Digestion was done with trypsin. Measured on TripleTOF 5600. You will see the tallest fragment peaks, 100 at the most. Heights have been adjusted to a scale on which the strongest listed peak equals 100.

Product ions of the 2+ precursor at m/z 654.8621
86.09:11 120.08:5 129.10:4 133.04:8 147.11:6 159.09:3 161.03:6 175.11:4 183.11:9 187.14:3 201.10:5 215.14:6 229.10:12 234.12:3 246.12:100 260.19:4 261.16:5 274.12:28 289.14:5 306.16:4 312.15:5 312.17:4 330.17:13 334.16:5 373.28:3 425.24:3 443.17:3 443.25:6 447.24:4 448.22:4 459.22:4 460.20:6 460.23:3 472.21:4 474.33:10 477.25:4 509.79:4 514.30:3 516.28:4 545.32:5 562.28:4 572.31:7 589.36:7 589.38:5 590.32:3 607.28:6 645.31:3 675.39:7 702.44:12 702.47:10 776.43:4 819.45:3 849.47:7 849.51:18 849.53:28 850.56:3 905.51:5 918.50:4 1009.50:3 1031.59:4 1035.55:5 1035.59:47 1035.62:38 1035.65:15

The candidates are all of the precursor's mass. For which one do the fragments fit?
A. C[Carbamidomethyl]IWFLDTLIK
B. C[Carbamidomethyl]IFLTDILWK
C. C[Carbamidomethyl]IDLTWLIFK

It is A, C[Carbamidomethyl]IWFLDTLIK.

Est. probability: 0.99
Assignments: {"a2": 246.12, "y8": 1035.59, "b2": 274.12, "y7": 849.51, "LDT internal": 330.17, "y6": 702.44, "y4": 474.33, "y5": 589.36, "TL internal": 215.14, "LDTL internal": 443.25, "b3": 460.20, "b4": 607.28, "WF internal": 334.16, "y8-NH3++": 509.79, "WF-CO internal": 306.16, "IWF internal": 447.24, "y3": 373.28, "Imm-W": 159.09}